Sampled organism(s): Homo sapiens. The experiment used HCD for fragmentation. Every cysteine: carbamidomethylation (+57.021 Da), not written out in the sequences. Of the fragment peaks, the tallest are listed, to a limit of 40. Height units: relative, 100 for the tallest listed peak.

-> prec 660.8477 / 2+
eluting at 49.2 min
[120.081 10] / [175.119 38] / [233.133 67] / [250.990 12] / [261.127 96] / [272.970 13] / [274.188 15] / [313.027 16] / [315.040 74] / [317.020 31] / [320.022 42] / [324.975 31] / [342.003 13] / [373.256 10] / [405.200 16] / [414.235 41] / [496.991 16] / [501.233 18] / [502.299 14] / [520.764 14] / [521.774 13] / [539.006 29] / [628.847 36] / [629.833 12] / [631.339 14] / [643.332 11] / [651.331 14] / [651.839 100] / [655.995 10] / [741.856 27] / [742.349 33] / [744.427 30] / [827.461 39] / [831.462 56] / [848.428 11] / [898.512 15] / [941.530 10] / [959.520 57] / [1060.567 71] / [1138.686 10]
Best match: M[+15.9949]LTQSLEEVVR
Reliability: near certain, 99%
PTMs: oxidation on M1; Elemental formula: C55H97N15O20S; Theoretical neutral mass: 1319.6755 Da; Intensity explained: 51%; Backbone bonds with an ion: 9 of 10; Taxon: Homo sapiens; Order not fixed by the main ion series: M1-L2
Assignments: 175.119 y1 | 233.133 a2 | 261.127 b2 | 274.188 y2 | 373.256 y3 | 502.299 y4 | 628.847 prec-CH4SO++ | 631.339 y5 | 651.839 prec-H2O++ | 744.427 y6 | 831.462 y7 | 959.520 y8 | 1060.567 y9